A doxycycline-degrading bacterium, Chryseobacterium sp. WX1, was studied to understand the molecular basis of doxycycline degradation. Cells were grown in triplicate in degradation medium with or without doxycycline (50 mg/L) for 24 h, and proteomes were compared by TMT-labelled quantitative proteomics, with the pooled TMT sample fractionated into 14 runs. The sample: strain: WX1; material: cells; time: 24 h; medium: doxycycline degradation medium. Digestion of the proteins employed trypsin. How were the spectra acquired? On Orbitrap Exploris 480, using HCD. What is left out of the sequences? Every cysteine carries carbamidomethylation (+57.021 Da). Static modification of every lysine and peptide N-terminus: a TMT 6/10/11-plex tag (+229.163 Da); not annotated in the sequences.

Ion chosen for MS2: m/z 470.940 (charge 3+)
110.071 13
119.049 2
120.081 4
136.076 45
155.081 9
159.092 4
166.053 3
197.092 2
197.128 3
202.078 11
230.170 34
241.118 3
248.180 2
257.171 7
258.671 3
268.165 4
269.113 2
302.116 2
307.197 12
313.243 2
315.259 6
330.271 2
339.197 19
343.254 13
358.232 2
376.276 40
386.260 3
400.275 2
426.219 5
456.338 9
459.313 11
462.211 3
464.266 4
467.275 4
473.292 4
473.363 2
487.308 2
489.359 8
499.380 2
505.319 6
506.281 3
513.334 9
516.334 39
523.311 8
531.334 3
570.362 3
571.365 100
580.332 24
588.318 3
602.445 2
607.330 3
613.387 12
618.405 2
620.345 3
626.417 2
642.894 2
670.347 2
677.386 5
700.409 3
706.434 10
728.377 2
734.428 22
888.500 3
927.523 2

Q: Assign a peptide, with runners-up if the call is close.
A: ILDYPGM[Oxidation]K
ID confidence: 99%

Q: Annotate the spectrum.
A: 571.365 [b3], 136.076 [immonium Y], 376.276 [y1], 516.334 [y3-CH4SO], 230.170 [tag ion], 580.332 [y3], 734.428 [b4], 339.197 [y4²⁺], 343.254 [b1], 613.387 [y4-CH4SO], 307.197 [y4-CH4SO²⁺], 459.313 [y2-CH4SO], 706.434 [a4], 155.081 [int PG], 456.338 [b2], 523.311 [y2], 315.259 [a1], 677.386 [y4], 888.500 [b6], 506.281 [y2-NH3], 302.116 [int PGM[Oxidation]]

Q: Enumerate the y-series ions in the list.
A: y1, y2, y3 and y4.

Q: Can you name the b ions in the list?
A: b1, b2, b3, b4 and b6.